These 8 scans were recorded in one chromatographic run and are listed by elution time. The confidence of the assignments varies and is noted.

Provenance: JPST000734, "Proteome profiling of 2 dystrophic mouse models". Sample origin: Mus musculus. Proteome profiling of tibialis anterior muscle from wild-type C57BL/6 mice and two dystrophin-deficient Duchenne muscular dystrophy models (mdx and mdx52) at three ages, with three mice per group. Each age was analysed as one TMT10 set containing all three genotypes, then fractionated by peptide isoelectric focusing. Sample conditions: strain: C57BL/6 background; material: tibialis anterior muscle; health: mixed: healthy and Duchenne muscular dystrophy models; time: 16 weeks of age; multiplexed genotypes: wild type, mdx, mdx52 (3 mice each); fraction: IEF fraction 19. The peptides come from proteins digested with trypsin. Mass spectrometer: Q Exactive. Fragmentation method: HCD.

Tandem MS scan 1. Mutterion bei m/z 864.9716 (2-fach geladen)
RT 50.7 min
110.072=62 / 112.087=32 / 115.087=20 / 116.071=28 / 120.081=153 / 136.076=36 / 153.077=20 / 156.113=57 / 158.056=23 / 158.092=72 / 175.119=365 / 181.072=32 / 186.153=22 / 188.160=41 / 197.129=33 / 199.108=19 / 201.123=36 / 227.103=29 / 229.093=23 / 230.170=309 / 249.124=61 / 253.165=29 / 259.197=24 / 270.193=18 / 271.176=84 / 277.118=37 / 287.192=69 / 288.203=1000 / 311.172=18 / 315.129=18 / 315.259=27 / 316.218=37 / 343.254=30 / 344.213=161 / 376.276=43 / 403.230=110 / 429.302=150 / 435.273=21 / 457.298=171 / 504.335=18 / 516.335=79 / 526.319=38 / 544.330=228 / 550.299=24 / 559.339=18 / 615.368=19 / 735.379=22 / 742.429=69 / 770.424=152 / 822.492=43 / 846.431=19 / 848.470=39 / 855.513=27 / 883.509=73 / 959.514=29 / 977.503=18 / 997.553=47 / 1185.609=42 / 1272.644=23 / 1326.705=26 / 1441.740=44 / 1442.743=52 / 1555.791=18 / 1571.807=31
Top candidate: [+229.1629]-GGLSPEINTLDDIR [99%]
Share of listed intensity explained: 77%; Species: Mus musculus; Order not fixed by the main ion series: P5-E6, T9-D11
Ions assigned:
  112.087 imm(R-NH3)
  158.092 y1-NH3+
  175.119 y1+
  199.108 internal PE-CO
  201.123 internal LS
  227.103 internal PE
  230.170 whole tag
  259.197 a1+
  270.193 y2-H2O+
  271.176 y2-NH3+
  287.192 b1+
  288.203 y2+
  316.218 a2+
  344.213 b2+
  403.230 y3+
  429.302 a3+
  457.298 b3+
  516.335 a4+
  526.319 b4-H2O+
  544.330 b4+
  742.429 a6+
  770.424 b6+
  846.431 y7+
  855.513 a7+
  883.509 b7+
  959.514 y8+
  997.553 b8+
  1185.609 y10+
  1272.644 y11+
  1326.705 b11+
  1441.740 b12+
  1442.743 y13+

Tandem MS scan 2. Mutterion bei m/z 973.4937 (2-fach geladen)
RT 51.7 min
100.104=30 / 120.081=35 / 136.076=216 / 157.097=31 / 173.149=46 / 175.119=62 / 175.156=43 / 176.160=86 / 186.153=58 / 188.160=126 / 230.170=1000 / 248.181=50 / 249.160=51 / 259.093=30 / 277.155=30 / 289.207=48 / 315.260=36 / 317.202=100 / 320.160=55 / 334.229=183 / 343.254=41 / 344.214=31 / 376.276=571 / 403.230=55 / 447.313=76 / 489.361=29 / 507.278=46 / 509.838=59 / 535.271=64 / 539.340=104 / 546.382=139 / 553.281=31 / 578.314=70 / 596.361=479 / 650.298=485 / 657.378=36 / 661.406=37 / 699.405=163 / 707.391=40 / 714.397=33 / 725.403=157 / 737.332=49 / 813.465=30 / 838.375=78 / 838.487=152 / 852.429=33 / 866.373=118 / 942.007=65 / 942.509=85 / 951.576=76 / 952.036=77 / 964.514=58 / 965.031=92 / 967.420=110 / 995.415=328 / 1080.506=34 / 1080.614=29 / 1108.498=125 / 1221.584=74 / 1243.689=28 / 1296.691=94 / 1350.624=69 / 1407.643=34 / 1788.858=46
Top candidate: [+229.1629]-SW[+31.9898]DSEEILEGYK[+229.1629] [90%]
Share of listed intensity explained: 68%; Species: Mus musculus; Order not fixed by the main ion series: none
Ions assigned:
  136.076 imm(Y)
  230.170 whole tag
  259.093 internal EE
  289.207 a1+
  317.202 b1+
  376.276 y1+
  507.278 a2+
  535.271 b2+
  539.340 y2+
  596.361 y3+
  650.298 b3+
  707.391 y4-H2O+
  725.403 y4+
  737.332 b4+
  838.375 a5+
  838.487 y5+
  866.373 b5+
  951.576 y6+
  967.420 a6+
  995.415 b6+
  1080.506 a7+
  1080.614 y7+
  1108.498 b7+
  1221.584 b8+
  1296.691 y9+
  1350.624 b9+
  1407.643 b10+

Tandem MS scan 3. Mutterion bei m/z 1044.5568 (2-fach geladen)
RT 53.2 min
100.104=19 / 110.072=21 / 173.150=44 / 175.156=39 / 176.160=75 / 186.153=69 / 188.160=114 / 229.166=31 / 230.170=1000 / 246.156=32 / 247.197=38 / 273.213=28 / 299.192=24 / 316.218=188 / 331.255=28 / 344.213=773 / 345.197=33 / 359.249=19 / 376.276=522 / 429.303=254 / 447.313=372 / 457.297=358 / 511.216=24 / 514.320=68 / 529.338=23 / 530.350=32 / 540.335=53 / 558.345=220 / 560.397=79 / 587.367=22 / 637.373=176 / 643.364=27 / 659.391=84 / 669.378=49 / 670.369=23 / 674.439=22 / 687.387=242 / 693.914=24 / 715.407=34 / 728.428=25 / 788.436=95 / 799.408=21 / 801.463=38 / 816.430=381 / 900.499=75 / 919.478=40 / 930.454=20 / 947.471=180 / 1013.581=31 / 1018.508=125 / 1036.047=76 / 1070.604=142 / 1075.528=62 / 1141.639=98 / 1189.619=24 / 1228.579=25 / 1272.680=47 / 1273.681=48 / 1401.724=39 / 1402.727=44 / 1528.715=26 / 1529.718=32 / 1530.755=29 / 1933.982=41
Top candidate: [+229.1629]-NLTEEMAGLD[-18.0106]ENIAK[+229.1629] [75%] or [+229.1629]-NLTEEMAGLDE[-18.0106]NIAK[+229.1629] [10%]
Too few site-determining ions to place the modification firmly.
Ions assigned (first sequence):
  230.170 whole tag
  316.218 a1+
  344.213 b1+
  359.249 y1-NH3+
  376.276 y1+
  429.303 a2+
  447.313 y2+
  457.297 b2+
  530.350 a3+
  540.335 b3-H2O+
  558.345 b3+
  560.397 y3+
  659.391 a4+
  669.378 b4-H2O+
  674.439 y4+
  687.387 b4+
  788.436 a5+
  799.408 b5-NH3+
  816.430 b5+
  900.499 y6+
  919.478 a6+
  947.471 b6+
  1013.581 y7+
  1018.508 b7+
  1036.047 parent-NH3++
  1070.604 y8+
  1075.528 b8+
  1141.639 y9+
  1272.680 y10+
  1273.681 y10+ iso1
  1401.724 y11+
  1402.727 y11+ iso1
  1528.715 b12+
  1529.718 b12+ iso1
  1530.755 y12+

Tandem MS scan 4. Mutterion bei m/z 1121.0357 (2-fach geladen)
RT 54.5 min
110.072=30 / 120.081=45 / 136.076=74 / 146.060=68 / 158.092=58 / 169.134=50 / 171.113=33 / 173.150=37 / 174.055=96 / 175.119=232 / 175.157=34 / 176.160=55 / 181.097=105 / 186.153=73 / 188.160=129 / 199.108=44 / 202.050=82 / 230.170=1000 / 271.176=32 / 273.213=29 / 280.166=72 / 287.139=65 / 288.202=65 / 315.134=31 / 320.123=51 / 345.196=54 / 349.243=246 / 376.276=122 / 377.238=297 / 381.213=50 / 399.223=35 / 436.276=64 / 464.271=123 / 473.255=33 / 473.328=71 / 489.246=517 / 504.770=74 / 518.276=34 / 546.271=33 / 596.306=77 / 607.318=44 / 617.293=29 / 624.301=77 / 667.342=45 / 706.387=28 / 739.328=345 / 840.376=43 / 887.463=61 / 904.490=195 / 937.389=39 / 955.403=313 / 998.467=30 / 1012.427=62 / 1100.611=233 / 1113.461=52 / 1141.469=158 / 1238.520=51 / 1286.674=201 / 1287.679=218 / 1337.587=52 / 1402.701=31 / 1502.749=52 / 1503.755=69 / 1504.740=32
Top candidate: [+229.1629]-FSC[+57.0215]DTDGEPVPTVTW[+31.9898]LR [90%]
Share of listed intensity explained: 77%; Species: Mus musculus; Order not fixed by the main ion series: P11-T12, T14-W15
Ions assigned:
  120.081 imm(F)
  158.092 y1-NH3+
  171.113 internal PT-CO
  175.119 y1+
  181.097 internal PT-H2O
  199.108 internal PT
  230.170 whole tag
  271.176 y2-NH3+
  288.202 y2+
  320.123 internal TW[+31.9898]
  349.243 a1+
  377.238 b1+
  399.223 internal PTVT
  436.276 a2+
  464.271 b2+
  489.246 y3-NH3+
  596.306 a3+
  607.318 y4+
  617.293 internal PTVTW[+31.9898]
  624.301 b3+
  706.387 y5+
  739.328 b4+
  840.376 b5+
  887.463 y7-NH3+
  904.490 y7+
  937.389 b6-H2O+
  955.403 b6+
  1012.427 b7+
  1100.611 y9+
  1141.469 b8+
  1238.520 b9+
  1286.674 y11+
  1287.679 y11+ iso1
  1337.587 b10+
  1502.749 y13+
  1503.755 y13+ iso1

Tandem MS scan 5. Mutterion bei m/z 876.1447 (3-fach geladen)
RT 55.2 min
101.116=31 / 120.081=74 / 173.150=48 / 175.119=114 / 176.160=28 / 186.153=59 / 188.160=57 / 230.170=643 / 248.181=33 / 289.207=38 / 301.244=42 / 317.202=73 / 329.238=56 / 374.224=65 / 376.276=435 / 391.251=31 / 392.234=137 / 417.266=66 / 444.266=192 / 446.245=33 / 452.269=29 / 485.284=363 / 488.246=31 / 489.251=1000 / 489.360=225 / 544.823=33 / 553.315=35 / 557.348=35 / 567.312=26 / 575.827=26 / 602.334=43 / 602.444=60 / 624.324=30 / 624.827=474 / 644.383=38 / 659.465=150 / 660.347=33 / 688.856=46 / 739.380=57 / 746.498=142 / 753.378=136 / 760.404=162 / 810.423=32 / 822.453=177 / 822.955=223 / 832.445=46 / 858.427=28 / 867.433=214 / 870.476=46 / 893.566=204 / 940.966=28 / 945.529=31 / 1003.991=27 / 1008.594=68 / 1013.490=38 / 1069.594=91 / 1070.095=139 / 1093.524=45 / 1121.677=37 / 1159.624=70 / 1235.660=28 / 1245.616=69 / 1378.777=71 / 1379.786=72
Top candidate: [+229.1629]-SGDGK[+229.1629]SE[+14.0157]DAGELDFSGLLK[+229.1629] [85%]
Share of listed intensity explained: 65%; Species: Mus musculus; Order not fixed by the main ion series: G4-K5, S6-E7
Ions assigned:
  120.081 imm(F)
  230.170 whole tag
  289.207 a1+
  317.202 b1+
  374.224 b2+
  376.276 y1+
  452.269 b5++
  489.251 b3+
  489.360 y2+
  567.312 b7++
  602.444 y3+
  624.827 b8++
  659.465 y4+
  660.347 b9++
  688.856 b10++
  746.498 y5+
  753.378 b11++
  810.423 y13-NH3++
  858.427 b13-H2O++
  867.433 b13++
  870.476 parent-NH3+++
  893.566 y6+
  940.966 b14++
  1003.991 b16-H2O++
  1008.594 y7+
  1069.594 y16++
  1070.095 y16++ iso1
  1121.677 y8+
  1378.777 y11+
  1379.786 y11+ iso1

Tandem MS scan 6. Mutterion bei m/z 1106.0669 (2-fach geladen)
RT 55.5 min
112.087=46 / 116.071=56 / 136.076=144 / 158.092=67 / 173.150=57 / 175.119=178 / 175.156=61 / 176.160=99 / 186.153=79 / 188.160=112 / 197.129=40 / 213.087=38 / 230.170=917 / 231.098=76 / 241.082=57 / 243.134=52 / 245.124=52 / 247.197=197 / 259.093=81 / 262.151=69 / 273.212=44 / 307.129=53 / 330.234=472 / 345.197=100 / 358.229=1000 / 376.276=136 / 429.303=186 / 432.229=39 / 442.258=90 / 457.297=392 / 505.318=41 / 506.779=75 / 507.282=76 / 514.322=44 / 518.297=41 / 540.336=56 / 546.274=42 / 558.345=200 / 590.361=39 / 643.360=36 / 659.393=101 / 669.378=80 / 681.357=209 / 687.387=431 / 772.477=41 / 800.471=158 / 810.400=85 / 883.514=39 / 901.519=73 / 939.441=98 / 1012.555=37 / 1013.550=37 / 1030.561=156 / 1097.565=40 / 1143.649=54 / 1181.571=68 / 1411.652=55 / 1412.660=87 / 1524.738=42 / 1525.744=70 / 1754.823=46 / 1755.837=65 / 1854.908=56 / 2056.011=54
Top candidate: [+229.1629]-QVTEITEIEEEYE[+14.0157]ISR [85%]
Share of listed intensity explained: 79%; Species: Mus musculus; Order not fixed by the main ion series: E13-I14
Ions assigned:
  112.087 imm(R-NH3)
  136.076 imm(Y)
  158.092 y1-NH3+
  175.119 y1+
  213.087 internal TE-H2O
  230.170 whole tag
  231.098 internal TE
  241.082 internal EE-H2O
  243.134 internal EI
  245.124 y2-NH3+
  259.093 internal EE
  262.151 y2+
  307.129 internal YE[+14.0157]
  330.234 a1+
  358.229 b1+
  429.303 a2+
  457.297 b2+
  518.297 y4+
  540.336 b3-H2O+
  558.345 b3+
  659.393 a4+
  669.378 b4-H2O+
  681.357 y5+
  687.387 b4+
  772.477 a5+
  800.471 b5+
  810.400 y6+
  883.514 b6-H2O+
  901.519 b6+
  939.441 y7+
  1012.555 b7-H2O+
  1013.550 b7-H2O+ iso1
  1030.561 b7+
  1143.649 b8+
  1181.571 y9+
  1411.652 y11+
  1412.660 y11+ iso1
  1524.738 y12+
  1525.744 y12+ iso1
  1754.823 y14+
  1755.837 y14+ iso1

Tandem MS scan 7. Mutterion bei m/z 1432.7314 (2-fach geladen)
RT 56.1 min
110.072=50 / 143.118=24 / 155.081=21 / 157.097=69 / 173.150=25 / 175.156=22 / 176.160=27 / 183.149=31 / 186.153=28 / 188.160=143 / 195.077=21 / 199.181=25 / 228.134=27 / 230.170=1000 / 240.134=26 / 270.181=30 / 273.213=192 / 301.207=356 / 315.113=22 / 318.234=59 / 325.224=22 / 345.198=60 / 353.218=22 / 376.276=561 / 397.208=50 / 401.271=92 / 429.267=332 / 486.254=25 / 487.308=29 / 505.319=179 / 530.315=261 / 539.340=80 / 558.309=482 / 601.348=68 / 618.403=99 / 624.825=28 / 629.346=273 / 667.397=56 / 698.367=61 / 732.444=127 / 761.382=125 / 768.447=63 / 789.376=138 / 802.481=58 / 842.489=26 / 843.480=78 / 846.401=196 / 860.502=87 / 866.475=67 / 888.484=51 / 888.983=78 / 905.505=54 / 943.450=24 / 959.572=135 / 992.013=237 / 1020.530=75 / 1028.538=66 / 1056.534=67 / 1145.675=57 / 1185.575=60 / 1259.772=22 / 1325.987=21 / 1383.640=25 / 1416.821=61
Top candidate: [+229.1629]-AQEAC[+57.0215]GPLEM[+15.9949]DSALSVVQNLEK[+229.1629] with an M+1 precursor [99%]
Share of listed intensity explained: 76%; Species: Mus musculus; Order not fixed by the main ion series: M10-D11, S12-L14, S15-V16
Ions assigned:
  155.081 internal GP
  228.134 internal VQ
  230.170 whole tag
  273.213 a1+
  301.207 b1+
  315.113 internal C[+57.0215]GP
  376.276 y1+
  397.208 internal GPLE
  401.271 a2+
  429.267 b2+
  487.308 y2-H2O+
  505.319 y2+
  530.315 a3+
  558.309 b3+
  601.348 a4+
  618.403 y3+
  629.346 b4+
  732.444 y4+
  761.382 a5+
  789.376 b5+
  842.489 y5-H2O+
  843.480 y5-NH3+
  846.401 b6+
  860.502 y5+
  943.450 b7+
  959.572 y6+
  1028.538 a8+
  1056.534 b8+
  1145.675 y8+
  1185.575 b9+
  1383.640 b11-CH4SO+
  1416.821 y11+

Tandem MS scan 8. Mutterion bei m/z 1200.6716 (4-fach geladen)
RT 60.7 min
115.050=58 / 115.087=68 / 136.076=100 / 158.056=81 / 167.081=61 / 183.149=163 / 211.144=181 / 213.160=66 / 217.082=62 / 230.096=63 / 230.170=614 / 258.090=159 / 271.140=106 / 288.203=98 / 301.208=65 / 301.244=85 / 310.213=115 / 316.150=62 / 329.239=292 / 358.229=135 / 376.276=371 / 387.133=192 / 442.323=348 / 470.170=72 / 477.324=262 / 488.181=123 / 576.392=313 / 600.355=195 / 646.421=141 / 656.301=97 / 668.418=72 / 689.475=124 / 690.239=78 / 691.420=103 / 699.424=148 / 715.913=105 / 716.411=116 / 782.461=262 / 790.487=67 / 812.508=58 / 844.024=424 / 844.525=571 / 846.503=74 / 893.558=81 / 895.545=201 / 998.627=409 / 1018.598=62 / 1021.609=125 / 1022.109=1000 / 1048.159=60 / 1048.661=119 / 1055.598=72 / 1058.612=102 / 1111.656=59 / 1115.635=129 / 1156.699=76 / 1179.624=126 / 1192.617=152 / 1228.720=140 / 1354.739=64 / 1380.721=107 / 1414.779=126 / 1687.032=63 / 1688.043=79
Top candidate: [+229.1629]-VLPENIYGIGEPC[+57.0215]ETSDAVLVSEVPLVPTK[+229.1629]LEVVDVTK[+229.1629] with an M+3 precursor [99%]
Share of listed intensity explained: 58%; Species: Mus musculus; Order not fixed by the main ion series: P3-E4, G10-E11, P12-E23, P25-L26, P28-L31, E32-V33
Ions assigned:
  136.076 imm(Y)
  230.170 whole tag
  301.244 a1+
  310.213 internal VPL
  316.150 internal VSE
  329.239 b1+
  376.276 y1+
  387.133 internal EPC[+57.0215]
  442.323 b2+
  477.324 y2+
  488.181 internal PC[+57.0215]ET
  576.392 y3+
  668.418 b4+
  690.239 internal PC[+57.0215]ETSD
  691.420 y4+
  782.461 b5+
  790.487 y5+
  844.024 y11++
  844.525 y11++ iso1
  893.558 y12++
  895.545 b6+
  998.627 y14++
  1018.598 y7+
  1048.159 y15++
  1048.661 y15++ iso1
  1058.612 b7+
  1115.635 b8+
  1228.720 b9+
  1414.779 b11+
  1687.032 y11+
  1688.043 y11+ iso1